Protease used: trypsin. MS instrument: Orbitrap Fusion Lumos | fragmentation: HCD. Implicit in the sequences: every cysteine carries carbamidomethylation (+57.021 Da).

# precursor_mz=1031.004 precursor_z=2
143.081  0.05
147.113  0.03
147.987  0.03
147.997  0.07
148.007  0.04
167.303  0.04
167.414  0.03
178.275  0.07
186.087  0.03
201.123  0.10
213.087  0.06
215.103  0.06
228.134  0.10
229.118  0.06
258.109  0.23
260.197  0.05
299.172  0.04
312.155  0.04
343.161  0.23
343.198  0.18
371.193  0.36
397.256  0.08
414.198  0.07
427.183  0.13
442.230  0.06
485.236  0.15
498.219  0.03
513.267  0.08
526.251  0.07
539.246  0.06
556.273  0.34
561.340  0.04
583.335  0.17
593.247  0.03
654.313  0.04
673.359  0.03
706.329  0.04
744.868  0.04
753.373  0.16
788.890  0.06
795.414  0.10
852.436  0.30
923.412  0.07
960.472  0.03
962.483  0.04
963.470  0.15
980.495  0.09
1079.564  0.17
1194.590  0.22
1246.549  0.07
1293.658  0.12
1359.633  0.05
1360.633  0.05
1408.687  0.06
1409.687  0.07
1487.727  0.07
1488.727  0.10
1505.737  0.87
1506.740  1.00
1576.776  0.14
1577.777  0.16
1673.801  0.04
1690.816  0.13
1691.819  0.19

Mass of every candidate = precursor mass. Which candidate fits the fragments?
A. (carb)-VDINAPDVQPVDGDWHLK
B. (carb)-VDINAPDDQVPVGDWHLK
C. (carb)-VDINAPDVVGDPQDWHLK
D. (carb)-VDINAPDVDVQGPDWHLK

Best fit: D

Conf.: probable, 90%
Peak assignments: 147.113 y1; 260.197 y2; 397.256 y3; 583.335 y4; 795.414 y6; 852.436 y7; 980.495 y8; 1079.564 y9; 1194.590 y10; 1293.658 y11; 1408.687 y12; 1505.737 y13; 753.373 y13(2+); 1576.776 y14; 788.890 y14(2+); 1690.816 y15; 143.081 b1; 258.109 b2; 371.193 b3; 485.236 b4; 556.273 b5; 962.483 y8-H2O; 963.470 y8-NH3; 1487.727 y13-H2O; 1673.801 y15-NH3; 539.246 b5-NH3; 343.198 a3; 186.087 int. NA; 201.123 int. DI-CO; 213.087 int. PD; 215.103 int. DV; 228.134 int. IN; 229.118 int. DI; 299.172 int. INA; 312.155 int. PDV; 343.161 int. DIN; 414.198 int. DINA; 427.183 int. PDVD; 442.230 int. VDVQ; 526.251 int. PDVDV; 654.313 int. PDVDVQ; 1409.687 y12 M+1; 1488.727 y13-H2O M+1; 1506.740 y13 M+1; 1577.777 y14 M+1; 1691.819 y15 M+1